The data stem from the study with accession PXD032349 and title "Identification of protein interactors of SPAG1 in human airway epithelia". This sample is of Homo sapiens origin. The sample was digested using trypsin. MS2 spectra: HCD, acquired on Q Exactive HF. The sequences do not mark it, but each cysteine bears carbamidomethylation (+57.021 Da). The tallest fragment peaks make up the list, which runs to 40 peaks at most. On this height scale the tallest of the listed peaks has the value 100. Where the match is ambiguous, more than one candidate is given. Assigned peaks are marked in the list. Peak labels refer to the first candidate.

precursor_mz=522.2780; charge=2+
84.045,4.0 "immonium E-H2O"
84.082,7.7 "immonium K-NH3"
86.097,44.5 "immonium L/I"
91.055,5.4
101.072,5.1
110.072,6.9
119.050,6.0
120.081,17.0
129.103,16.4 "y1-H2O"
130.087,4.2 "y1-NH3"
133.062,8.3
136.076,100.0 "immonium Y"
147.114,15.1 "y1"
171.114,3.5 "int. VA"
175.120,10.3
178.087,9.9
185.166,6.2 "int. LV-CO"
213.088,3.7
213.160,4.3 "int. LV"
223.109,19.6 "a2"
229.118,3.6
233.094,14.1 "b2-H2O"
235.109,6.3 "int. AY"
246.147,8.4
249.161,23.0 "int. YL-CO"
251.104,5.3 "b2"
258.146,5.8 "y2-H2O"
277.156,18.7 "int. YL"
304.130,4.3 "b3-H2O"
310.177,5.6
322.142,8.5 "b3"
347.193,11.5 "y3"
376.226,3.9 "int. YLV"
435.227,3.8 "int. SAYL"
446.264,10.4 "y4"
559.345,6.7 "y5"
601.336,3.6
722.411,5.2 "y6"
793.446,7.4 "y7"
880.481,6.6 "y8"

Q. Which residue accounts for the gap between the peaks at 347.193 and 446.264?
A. Measured gap 99.071 versus residue mass 99.068: a match to valine (V).

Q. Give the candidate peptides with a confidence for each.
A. YSAYLVAEK - 0.90

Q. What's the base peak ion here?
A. m/z: 136.076 | Ion: immonium Y | Description: the immonium ion of tyrosine

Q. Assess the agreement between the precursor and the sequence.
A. By calculation the m/z is 522.2740, which means an error of +7.6 ppm.